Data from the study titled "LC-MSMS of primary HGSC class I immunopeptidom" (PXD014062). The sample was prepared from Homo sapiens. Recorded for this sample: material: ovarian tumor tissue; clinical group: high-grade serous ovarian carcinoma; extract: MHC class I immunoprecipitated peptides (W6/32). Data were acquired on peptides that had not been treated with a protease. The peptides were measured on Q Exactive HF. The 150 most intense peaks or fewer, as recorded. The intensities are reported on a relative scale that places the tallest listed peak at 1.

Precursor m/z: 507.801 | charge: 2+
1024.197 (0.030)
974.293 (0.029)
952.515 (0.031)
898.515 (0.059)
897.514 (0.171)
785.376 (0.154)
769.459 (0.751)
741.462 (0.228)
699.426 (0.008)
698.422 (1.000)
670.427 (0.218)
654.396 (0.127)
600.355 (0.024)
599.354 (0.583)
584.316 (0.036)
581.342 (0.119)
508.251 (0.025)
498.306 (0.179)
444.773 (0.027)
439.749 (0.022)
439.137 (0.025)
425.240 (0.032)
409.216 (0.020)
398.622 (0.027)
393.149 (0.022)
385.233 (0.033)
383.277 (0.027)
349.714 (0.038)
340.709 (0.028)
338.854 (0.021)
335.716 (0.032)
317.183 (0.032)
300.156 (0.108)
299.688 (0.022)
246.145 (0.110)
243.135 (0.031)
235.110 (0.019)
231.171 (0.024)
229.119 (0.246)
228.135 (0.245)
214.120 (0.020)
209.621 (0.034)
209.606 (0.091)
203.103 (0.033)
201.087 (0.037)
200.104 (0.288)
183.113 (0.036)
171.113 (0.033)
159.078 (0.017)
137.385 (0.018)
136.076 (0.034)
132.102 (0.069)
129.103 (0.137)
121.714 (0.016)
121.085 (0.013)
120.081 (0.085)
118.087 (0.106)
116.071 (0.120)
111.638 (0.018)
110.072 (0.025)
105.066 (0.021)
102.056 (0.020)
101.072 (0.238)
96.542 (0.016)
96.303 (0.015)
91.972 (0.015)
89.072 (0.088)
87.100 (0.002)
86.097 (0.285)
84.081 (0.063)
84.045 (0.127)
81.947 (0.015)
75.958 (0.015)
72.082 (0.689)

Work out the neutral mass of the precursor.
Mass (neutral) 1013.587 Da, computed as (m/z − 1.00728) × 2.

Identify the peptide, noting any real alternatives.
RIIDTVAQV
Certainty: 99%

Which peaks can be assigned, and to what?
118.087 is y1; 246.145 is y2; 317.183 is y3; 383.277 is b3; 498.306 is b4; 599.354 is b5; 698.422 is b6; 349.714 is b6^2+; 769.459 is b7; 385.233 is b7^2+; 897.514 is b8; 228.135 is y2-H2O; 229.119 is y2-NH3; 300.156 is y3-NH3; 581.342 is b5-H2O; 340.709 is b6-H2O^2+; 670.427 is a6; 741.462 is a7; 171.113 is internal VA; 200.104 is internal AQ; 72.082 is Imm-V; 84.045 is Imm-Q-NH3; 86.097 is Imm-L/I; 101.072 is Imm-Q; 87.100 is Imm-L/I 13C; 600.355 is b5 13C; 699.426 is b6 13C; 898.515 is b8 13C

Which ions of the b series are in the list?
b3, b4, b5, b6, b7 and b8.

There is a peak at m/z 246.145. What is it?
The peak at m/z 246.145 belongs to y2, i.e. the last 2 residues (QV), charge 1+.